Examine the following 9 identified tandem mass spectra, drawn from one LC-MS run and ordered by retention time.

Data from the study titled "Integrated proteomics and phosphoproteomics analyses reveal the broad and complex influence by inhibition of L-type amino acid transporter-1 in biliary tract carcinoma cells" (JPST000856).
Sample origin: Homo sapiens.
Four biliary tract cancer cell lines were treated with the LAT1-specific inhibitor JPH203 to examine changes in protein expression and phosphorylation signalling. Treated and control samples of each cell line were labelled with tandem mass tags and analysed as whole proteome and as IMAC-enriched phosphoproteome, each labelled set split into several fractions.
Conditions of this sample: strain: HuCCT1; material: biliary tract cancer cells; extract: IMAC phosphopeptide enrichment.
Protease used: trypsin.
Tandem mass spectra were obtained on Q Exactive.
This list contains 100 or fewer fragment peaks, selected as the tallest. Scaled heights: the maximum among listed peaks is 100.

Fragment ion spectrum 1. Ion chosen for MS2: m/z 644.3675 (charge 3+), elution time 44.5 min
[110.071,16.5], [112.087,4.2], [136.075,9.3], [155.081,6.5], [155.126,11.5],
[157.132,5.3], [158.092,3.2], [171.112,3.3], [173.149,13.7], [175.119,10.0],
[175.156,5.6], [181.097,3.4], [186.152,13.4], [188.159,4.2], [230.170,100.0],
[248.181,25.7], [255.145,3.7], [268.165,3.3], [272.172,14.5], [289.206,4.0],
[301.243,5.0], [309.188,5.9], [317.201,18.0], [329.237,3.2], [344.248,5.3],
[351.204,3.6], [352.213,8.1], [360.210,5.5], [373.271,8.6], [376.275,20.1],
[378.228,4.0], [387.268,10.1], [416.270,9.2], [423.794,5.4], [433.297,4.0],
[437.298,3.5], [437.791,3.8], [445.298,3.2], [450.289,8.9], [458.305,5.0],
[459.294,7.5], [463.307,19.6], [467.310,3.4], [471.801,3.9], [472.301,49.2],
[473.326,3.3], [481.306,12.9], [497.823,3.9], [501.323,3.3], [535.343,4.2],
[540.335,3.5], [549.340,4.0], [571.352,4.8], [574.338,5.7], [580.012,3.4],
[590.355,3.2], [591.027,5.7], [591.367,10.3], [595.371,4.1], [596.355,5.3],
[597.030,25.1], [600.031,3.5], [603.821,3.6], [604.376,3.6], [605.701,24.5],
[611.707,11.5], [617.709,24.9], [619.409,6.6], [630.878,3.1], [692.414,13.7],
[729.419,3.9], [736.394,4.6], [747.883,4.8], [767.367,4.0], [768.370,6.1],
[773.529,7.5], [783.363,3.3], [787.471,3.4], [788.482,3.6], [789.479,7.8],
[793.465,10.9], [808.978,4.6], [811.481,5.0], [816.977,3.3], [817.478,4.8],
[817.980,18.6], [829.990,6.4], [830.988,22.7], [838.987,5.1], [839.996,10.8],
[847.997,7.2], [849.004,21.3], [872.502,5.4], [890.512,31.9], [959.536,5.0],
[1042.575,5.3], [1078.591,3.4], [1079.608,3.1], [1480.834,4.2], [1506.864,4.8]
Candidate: (+229.16)-SVK(+229.16)TS(+79.97)PTTQSK(+229.16) (0.99)
Peak assignments: 230.17 [intact tag] | 289.21 [a1] | 317.20 [b1] | 376.28 [y1] | 387.27 [b3++] | 416.27 [b2] | 437.79 [b4++] | 445.30 [y2-H2O] | 463.31 [y2] | 472.30 [b5-H3PO4++] | 571.35 [b7-H3PO4++] | 574.34 [y3-NH3] | 591.37 [y3] | 611.71 [p-H3PO4+++] | 692.41 [y4] | 729.42 [b10-H3PO4++] | 773.53 [b3] | 793.47 [y5] | 872.50 [y6-H2O] | 890.51 [y6] | 959.54 [y7-H3PO4]

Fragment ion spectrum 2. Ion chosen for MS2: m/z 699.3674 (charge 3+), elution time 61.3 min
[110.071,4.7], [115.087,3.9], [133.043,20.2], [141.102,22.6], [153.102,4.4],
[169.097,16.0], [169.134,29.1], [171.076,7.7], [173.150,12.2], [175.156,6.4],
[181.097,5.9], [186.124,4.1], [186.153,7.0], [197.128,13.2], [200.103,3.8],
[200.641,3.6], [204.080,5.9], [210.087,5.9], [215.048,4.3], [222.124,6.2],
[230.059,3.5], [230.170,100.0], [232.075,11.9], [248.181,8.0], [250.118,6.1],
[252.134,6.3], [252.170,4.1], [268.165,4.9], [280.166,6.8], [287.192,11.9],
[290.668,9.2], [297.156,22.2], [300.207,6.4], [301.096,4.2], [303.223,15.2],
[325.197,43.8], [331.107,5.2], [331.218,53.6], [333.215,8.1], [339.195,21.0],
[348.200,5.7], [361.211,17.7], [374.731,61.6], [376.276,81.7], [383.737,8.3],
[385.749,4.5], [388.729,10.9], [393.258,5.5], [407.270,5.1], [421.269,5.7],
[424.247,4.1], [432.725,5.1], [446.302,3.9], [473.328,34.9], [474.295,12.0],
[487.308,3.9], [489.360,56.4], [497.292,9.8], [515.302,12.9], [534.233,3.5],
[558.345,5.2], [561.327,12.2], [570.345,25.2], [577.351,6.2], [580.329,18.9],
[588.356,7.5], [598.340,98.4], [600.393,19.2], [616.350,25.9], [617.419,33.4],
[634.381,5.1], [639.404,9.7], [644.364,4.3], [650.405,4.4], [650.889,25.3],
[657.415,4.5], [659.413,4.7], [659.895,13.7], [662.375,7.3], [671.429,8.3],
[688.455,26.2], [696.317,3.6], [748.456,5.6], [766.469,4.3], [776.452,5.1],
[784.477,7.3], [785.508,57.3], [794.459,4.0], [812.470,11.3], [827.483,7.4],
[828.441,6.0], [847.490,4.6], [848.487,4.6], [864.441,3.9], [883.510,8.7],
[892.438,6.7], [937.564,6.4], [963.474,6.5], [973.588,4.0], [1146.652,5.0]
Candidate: (+229.16)-TPST(+79.97)PVAC(+57.02)STPAQLK(+229.16) (0.95)
Peak assignments: 133.04 [immonium C(cam)] | 230.17 [intact tag] | 268.17 [int(PVA)] | 297.16 [int(PAQ)] | 303.22 [a1] | 331.22 [b1] | 376.28 [y1] | 393.26 [y5++] | 487.31 [a3] | 489.36 [y2] | 497.29 [b3-H2O] | 515.30 [b3] | 598.34 [b4-H3PO4] | 600.39 [y3-NH3] | 617.42 [y3] | 671.43 [y4-NH3] | 688.46 [y4] | 696.32 [b4] | 785.51 [y5] | 794.46 [b6-H3PO4] | 864.44 [a6] | 892.44 [b6] | 963.47 [b7] | 973.59 [y7]

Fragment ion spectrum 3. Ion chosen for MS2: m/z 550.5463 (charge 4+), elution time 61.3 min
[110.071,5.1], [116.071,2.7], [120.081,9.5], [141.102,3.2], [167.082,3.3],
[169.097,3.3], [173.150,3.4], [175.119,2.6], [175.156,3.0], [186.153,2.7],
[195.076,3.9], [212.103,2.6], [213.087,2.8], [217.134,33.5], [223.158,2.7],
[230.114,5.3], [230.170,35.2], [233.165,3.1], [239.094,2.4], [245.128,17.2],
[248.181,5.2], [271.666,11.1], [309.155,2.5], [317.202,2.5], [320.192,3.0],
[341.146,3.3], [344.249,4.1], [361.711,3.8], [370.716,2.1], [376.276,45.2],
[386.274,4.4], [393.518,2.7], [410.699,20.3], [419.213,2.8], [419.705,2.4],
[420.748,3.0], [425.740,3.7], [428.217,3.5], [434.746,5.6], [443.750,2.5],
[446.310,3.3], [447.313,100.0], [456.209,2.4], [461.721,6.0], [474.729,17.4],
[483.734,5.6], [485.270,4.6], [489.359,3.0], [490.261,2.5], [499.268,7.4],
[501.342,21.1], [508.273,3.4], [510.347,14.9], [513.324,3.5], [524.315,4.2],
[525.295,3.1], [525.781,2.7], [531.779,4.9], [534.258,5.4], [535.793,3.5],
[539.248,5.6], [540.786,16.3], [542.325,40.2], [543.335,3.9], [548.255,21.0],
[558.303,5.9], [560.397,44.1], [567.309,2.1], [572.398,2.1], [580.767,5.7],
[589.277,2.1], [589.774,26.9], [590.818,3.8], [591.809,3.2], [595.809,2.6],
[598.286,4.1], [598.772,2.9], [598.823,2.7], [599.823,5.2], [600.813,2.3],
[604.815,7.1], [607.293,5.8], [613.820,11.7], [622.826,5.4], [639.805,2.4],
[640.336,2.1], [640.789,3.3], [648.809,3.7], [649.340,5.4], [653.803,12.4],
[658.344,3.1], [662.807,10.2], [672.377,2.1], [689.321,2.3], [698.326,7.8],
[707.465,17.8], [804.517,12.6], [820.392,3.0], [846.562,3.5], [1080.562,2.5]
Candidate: (+229.16)-RSS(+79.97)PTQETQAPFIAK(+229.16) (0.85); alternatively (+229.16)-RS(+79.97)SPTQETQAPFIAK(+229.16) (0.10)
Peak assignments under the best match: 120.08 [immonium F] | 141.10 [int(AP-CO)] | 169.10 [int(AP)] | 212.10 [int(TQ-H2O)] | 217.13 [int(PF-CO)] | 230.11 [int(TQ)] | 230.17 [intact tag] | 245.13 [int(PF)] | 271.67 [b3-H3PO4++] | 320.19 [b4-H3PO4++] | 370.72 [b5-H3PO4++] | 376.28 [y1] | 386.27 [b1] | 410.70 [b5-H2O++] | 419.71 [b5++] | 434.75 [b6-H3PO4++] | 447.31 [y2] | 456.21 [int(PTQE)] | 474.73 [b6-H2O++] | 483.73 [b6++] | 499.27 [b7-H3PO4++] | 539.25 [b7-H2O++] | 542.33 [b3-H3PO4] | 548.26 [b7++] | 560.40 [y3] | 589.77 [b8-H2O++] | 613.82 [b9-H3PO4++] | 649.34 [b10-H3PO4++] | 653.80 [b9-H2O++] | 662.81 [b9++] | 672.38 [y10-H2O++] | 689.32 [b10-H2O++] | 698.33 [b10++] | 707.47 [y4] | 804.52 [y5] | 820.39 [b12++]

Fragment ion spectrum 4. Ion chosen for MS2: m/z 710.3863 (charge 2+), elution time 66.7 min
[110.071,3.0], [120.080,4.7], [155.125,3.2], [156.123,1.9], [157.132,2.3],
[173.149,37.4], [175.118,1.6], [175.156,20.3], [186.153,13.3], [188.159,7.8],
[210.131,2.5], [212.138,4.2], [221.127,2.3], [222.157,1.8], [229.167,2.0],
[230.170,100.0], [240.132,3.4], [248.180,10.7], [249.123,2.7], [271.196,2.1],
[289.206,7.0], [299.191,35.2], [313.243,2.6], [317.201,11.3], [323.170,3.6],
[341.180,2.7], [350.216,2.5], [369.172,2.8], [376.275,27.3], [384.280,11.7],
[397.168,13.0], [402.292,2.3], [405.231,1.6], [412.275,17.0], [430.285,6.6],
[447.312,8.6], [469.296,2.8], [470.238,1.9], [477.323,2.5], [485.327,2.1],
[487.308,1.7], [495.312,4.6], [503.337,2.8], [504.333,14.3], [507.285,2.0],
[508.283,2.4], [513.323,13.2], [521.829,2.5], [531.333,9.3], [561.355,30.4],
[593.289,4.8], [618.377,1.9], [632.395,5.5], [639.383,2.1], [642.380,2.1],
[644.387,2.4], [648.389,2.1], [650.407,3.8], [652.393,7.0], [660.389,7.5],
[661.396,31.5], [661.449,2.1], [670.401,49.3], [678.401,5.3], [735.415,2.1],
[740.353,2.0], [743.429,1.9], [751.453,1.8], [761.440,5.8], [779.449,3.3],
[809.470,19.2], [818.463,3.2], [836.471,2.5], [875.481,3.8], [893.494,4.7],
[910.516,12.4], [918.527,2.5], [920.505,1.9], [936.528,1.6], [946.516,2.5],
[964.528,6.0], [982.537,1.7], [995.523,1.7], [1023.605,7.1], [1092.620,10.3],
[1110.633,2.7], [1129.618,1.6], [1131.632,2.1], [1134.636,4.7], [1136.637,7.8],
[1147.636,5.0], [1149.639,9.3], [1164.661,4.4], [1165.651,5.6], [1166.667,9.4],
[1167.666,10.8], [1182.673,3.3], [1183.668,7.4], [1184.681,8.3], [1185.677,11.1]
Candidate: (+229.16)-S(+79.97)LTFTGGAK(+229.16) (0.99)
Peak assignments: 120.08 [immonium F] | 230.17 [intact tag] | 369.17 [a1] | 376.28 [y1] | 397.17 [b1] | 412.28 [b2-H3PO4] | 430.29 [y2-NH3] | 447.31 [y2] | 487.31 [y3-NH3] | 504.33 [y3] | 513.32 [b3-H3PO4] | 561.36 [y4] | 593.29 [b3-H2O] | 644.39 [y5-H2O] | 660.39 [b4-H3PO4] | 661.40 [p-H3PO4++] | 740.35 [b4-H2O] | 761.44 [b5-H3PO4] | 809.47 [y6] | 818.46 [b6-H3PO4] | 875.48 [b7-H3PO4] | 893.49 [y7-NH3] | 910.52 [y7] | 946.52 [b8-H3PO4] | 1023.61 [y8]

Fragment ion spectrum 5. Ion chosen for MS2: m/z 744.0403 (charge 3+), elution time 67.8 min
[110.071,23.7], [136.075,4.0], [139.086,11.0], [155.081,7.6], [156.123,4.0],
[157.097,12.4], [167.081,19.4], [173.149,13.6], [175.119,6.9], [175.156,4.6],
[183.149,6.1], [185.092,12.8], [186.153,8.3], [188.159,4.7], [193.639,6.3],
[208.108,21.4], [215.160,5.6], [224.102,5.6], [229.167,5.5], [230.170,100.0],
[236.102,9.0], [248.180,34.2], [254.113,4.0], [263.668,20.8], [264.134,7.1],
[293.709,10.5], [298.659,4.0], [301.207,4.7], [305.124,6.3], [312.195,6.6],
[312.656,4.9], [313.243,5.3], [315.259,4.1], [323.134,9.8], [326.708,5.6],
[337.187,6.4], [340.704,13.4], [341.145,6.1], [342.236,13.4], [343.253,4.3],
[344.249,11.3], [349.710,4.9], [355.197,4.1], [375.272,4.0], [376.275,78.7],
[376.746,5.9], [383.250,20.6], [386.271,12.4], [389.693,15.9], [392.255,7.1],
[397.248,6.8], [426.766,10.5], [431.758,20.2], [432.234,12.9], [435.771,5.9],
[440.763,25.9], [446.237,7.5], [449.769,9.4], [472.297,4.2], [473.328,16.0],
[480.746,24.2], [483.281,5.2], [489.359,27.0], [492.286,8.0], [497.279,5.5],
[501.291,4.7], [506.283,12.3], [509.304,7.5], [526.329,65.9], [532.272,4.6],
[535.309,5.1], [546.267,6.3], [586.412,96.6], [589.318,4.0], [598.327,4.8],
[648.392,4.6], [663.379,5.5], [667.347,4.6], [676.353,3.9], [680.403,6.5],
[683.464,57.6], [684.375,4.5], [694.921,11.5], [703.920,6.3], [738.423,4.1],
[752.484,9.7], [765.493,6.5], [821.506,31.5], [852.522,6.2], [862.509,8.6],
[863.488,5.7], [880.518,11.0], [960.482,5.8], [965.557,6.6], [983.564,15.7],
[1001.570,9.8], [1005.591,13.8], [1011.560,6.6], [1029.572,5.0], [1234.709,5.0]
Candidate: (+229.16)-RAS(+79.97)PGLSMPSSS(+79.97)PPIK(+229.16) (0.95)
Peak assignments: 155.08 [int(PG)] | 157.10 [int(PS-CO)] | 167.08 [int(PS-H2O)] | 185.09 [int(PS)] | 193.64 [b1++] | 230.17 [intact tag] | 263.67 [b3-H3PO4++] | 293.71 [y3++] | 312.20 [b4-H3PO4++] | 312.66 [b3++] | 340.70 [b5-H3PO4++] | 342.24 [y4++] | 355.20 [int(PGLS)] | 376.28 [y1] | 376.75 [y5-H3PO4++] | 386.27 [b1] | 389.69 [b5++] | 397.25 [b6-H3PO4++] | 440.76 [b7-H3PO4++] | 446.24 [b6++] | 480.75 [b7-H2O++] | 489.36 [y2] | 506.28 [b8-H3PO4++] | 526.33 [b3-H3PO4] | 546.27 [b8-H2O++] | 586.41 [y3] | 598.33 [b10-H3PO4++] | 680.40 [b5-H3PO4] | 683.46 [y4] | 752.48 [y5-H3PO4] | 880.52 [b7-H3PO4] | 960.48 [b7-H2O] | 1011.56 [b8-H3PO4]

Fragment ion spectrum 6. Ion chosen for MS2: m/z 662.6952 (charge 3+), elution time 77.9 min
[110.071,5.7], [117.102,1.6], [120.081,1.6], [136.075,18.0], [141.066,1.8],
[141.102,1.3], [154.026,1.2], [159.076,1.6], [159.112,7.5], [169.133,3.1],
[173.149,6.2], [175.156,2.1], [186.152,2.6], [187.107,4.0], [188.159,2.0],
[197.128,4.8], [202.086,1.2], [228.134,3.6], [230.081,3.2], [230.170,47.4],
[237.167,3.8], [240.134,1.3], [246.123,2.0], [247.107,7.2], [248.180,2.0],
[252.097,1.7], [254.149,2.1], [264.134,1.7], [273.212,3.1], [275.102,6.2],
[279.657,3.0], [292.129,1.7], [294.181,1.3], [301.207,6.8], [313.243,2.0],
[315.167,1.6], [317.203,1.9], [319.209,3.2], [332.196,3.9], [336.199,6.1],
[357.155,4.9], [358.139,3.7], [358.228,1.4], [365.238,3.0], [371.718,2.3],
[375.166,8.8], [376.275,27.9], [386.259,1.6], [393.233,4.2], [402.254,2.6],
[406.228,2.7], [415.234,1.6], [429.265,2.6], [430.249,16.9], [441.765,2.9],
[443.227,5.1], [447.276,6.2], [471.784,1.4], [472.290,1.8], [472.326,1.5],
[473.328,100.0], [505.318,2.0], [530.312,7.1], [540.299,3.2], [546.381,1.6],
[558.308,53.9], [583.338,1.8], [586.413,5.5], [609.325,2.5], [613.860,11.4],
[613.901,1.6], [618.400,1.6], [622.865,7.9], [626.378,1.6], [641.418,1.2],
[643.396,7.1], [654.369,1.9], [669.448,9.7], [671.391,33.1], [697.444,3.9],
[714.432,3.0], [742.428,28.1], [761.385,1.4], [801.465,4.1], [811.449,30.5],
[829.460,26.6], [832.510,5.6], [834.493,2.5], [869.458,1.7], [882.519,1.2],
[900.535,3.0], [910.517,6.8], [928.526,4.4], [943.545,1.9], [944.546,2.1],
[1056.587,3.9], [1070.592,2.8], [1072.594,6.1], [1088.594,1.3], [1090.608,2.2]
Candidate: (+229.16)-AEQLASVQYT(+79.97)LPK(+229.16) (0.98)
Peak assignments: 136.08 [immonium Y] | 141.07 [int(AS-H2O)] | 159.08 [int(AS)] | 159.11 [int(SV-CO)] | 187.11 [int(SV)] | 228.13 [int(VQ)] | 230.17 [intact tag] | 237.17 [y2++] | 264.13 [int(QY-CO)] | 273.21 [a1] | 292.13 [int(QY)] | 301.21 [b1] | 315.17 [int(SVQ)] | 376.28 [y1] | 402.25 [a2] | 430.25 [b2] | 473.33 [y2] | 530.31 [a3] | 540.30 [b3-H2O] | 558.31 [b3] | 586.41 [y3] | 643.40 [a4] | 654.37 [b4-NH3] | 669.45 [y4-H3PO4] | 671.39 [b4] | 714.43 [a5] | 742.43 [b5] | 801.47 [a6] | 811.45 [b6-H2O] | 829.46 [b6] | 832.51 [y5-H3PO4] | 900.54 [a7] | 910.52 [b7-H2O] | 928.53 [b7] | 1056.59 [b8]

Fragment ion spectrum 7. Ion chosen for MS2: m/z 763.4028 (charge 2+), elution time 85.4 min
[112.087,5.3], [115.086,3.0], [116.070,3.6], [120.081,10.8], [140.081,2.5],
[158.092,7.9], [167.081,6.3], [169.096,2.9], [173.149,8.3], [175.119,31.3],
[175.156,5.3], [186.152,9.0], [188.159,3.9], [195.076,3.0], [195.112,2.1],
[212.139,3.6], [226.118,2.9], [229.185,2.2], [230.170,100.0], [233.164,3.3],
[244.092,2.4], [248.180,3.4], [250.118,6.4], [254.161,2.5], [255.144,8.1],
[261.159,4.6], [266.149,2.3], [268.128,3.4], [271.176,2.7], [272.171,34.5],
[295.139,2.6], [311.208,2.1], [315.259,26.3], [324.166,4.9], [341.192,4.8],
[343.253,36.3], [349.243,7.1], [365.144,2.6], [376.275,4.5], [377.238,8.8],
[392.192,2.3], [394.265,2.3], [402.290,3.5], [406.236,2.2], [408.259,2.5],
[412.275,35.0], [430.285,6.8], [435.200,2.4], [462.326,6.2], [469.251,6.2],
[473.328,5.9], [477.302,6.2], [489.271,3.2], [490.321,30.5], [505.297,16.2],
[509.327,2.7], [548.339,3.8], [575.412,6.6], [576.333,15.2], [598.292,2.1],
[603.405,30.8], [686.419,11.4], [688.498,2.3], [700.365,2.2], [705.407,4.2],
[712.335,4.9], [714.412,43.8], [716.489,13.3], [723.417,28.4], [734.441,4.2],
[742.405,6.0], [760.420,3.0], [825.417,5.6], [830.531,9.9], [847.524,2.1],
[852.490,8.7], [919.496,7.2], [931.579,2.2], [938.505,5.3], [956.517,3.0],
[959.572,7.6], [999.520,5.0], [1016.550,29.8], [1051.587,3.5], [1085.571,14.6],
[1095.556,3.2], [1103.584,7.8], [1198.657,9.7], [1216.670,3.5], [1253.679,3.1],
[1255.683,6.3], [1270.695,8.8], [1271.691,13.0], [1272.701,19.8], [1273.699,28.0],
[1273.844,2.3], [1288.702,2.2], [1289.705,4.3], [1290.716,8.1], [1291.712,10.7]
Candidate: (+229.16)-LFLINEQS(+79.97)PR (0.99)
Peak assignments: 112.09 [immonium R-NH3] | 120.08 [immonium F] | 158.09 [y1-NH3] | 175.12 [y1] | 230.17 [intact tag] | 254.16 [y2-H2O] | 255.14 [y2-NH3] | 272.17 [y2] | 315.26 [a1] | 341.19 [y3-H3PO4] | 343.25 [b1] | 462.33 [a2] | 469.25 [y4-H3PO4] | 490.32 [b2] | 575.41 [a3] | 598.29 [y5-H3PO4] | 603.41 [b3] | 688.50 [a4] | 712.34 [y6-H3PO4] | 714.41 [p-H3PO4++] | 716.49 [b4] | 825.42 [y7-H3PO4] | 830.53 [b5] | 931.58 [a6] | 938.51 [y8-H3PO4] | 959.57 [b6] | 1085.57 [y9-H3PO4]

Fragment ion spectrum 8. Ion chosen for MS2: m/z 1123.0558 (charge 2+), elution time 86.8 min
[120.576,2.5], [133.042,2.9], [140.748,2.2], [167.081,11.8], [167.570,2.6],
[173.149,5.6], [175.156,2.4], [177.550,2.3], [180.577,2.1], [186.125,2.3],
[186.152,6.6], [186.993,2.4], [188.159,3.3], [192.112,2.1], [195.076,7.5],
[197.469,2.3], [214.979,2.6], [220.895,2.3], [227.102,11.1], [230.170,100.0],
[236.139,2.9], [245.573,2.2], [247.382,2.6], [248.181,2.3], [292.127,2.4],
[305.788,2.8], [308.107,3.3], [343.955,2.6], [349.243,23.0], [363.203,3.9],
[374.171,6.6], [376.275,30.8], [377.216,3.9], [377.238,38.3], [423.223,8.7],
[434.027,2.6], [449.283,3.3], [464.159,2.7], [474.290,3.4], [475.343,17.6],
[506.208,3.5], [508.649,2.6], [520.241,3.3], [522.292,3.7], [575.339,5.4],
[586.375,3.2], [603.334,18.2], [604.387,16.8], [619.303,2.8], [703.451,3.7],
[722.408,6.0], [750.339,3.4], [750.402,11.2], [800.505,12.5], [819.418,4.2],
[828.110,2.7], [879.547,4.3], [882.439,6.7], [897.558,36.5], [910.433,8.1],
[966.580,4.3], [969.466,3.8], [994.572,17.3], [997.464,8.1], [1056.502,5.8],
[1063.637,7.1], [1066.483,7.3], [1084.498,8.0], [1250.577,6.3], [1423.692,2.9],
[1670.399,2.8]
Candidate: (+229.16)-FPEFC(+57.02)SSPS(+79.97)PPVEVK(+229.16) (0.99)
Peak assignments: 133.04 [immonium C(cam)] | 227.10 [int(PE)] | 230.17 [intact tag] | 308.11 [int(FC(+57.02))] | 349.24 [a1] | 374.17 [int(PEF)] | 376.28 [y1] | 377.24 [b1] | 423.22 [int(PPVE)] | 474.29 [b2] | 475.34 [y2] | 522.29 [int(PPVEV)] | 575.34 [a3] | 586.38 [y3-H2O] | 603.33 [b3] | 604.39 [y3] | 703.45 [y4] | 722.41 [a4] | 750.40 [b4] | 800.51 [y5] | 879.55 [y6-H2O] | 882.44 [a5] | 897.56 [y6] | 910.43 [b5] | 966.58 [y7-H3PO4] | 969.47 [a6] | 997.46 [b6] | 1056.50 [a7] | 1063.64 [y8-H3PO4] | 1066.48 [b7-H2O] | 1084.50 [b7] | 1250.58 [b9-H3PO4]

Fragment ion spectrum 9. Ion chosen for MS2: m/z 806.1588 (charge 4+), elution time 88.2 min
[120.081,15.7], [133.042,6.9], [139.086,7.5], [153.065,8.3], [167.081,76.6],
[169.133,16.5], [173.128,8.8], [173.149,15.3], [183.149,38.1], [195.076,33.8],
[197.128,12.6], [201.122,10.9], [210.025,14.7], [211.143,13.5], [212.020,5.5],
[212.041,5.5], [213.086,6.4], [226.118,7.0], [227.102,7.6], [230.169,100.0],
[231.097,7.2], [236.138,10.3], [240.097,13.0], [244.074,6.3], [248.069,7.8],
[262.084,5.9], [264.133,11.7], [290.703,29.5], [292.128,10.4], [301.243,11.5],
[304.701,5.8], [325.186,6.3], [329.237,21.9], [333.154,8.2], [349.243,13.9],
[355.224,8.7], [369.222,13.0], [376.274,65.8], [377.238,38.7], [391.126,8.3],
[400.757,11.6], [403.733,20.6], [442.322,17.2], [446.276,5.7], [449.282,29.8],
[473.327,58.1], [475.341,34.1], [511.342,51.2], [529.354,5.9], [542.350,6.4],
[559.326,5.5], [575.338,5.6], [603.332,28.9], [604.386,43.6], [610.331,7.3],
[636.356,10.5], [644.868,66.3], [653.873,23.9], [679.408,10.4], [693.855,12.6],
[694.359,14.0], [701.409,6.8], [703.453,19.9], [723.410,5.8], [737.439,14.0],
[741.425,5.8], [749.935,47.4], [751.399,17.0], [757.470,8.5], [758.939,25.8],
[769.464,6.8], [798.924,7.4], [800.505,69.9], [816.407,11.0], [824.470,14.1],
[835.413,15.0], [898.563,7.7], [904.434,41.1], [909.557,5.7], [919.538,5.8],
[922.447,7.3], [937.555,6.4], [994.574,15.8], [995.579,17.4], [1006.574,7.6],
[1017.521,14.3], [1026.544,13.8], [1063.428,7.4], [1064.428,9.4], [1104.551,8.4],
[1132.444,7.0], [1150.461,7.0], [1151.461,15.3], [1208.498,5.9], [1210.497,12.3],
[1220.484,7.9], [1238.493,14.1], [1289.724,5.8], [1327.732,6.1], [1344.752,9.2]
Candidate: (+229.16)-VLS(+79.97)PESLSC(+57.02)TEIPIPLNERHS(+79.97)PK(+229.16) (0.99)
Peak assignments: 133.04 [immonium C(cam)] | 230.17 [intact tag] | 301.24 [a1] | 325.19 [int(PLN)] | 329.24 [b1] | 376.27 [y1] | 391.13 [int(C(+57.02)TE)] | 442.32 [b2] | 473.33 [y2] | 511.34 [b3-H3PO4] | 542.35 [y3-H3PO4] | 610.33 [int(PLNER)] | 644.87 [y9-H3PO4++] | 679.41 [y4-H3PO4] | 693.86 [y9++] | 694.36 [y9++ isotope] | 701.41 [y10-H3PO4++] | 737.44 [b5-H3PO4] | 749.94 [y11-H3PO4++] | 798.92 [y11++] | 824.47 [b6-H3PO4] | 835.41 [b5] | 904.43 [b6-H2O] | 922.45 [b6] | 937.56 [b7-H3PO4] | 1017.52 [b7-H2O] | 1104.55 [b8-H2O]